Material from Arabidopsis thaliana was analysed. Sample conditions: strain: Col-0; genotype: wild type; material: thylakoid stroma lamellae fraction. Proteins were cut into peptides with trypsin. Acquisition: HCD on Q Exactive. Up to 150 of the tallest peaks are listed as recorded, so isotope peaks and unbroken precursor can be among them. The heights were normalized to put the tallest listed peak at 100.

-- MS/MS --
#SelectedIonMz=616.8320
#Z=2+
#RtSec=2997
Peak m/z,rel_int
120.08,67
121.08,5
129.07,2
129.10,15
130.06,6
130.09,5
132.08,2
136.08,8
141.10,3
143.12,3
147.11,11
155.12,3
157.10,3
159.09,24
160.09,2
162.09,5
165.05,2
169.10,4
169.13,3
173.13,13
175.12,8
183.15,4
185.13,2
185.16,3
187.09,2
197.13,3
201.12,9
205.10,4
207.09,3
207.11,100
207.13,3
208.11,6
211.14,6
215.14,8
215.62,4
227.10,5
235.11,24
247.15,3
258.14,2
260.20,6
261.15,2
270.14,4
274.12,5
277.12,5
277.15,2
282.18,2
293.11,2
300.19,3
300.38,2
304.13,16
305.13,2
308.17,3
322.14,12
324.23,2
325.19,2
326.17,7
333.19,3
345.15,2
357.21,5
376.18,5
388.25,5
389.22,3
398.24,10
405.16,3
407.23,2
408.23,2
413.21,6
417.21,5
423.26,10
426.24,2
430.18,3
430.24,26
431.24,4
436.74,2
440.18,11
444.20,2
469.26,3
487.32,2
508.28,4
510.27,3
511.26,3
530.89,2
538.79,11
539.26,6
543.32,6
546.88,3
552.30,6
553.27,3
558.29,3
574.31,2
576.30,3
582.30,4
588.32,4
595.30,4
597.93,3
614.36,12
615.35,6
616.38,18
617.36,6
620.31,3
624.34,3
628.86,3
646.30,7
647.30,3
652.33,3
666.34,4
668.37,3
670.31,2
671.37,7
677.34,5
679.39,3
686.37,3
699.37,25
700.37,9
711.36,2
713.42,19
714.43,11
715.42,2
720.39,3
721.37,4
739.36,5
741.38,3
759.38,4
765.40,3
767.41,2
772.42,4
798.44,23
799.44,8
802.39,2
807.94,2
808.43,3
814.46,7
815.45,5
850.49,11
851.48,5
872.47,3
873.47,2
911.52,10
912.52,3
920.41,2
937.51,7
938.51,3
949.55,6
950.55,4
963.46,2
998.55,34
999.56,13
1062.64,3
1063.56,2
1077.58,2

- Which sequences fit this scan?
  #1 SFSLVFEYIK (0.99)

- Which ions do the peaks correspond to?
  207.11 = a2 | 120.08 = immonium F | 998.55 = y8 | 699.37 = y5 | 235.11 = b2 | 798.44 = y6 | 304.13 = b3-H2O | 129.10 = y1-H2O | 999.56 = y8 isotope | 173.13 = internal-SL-CO | 322.14 = b3 | 147.11 = y1 | 440.18 = internal-FEY | 423.26 = y3 | 911.52 = y7 | 201.12 = internal-SL | 700.37 = y5 isotope | 799.44 = y6 isotope | 136.08 = immonium Y | 208.11 = a2 isotope | 552.30 = y4 | 260.20 = y2 | 130.09 = y1-NH3 | 277.12 = internal-FE | 417.21 = b4-H2O | 376.18 = internal-VFE | 121.08 = immonium F isotope | 553.27 = internal-FEYI | 300.19 = internal-SLV | 247.15 = internal-VF | 912.52 = y7 isotope | 277.15 = internal-YI | 293.11 = internal-EY | 305.13 = b3-H2O isotope | 282.18 = internal-SLV-H2O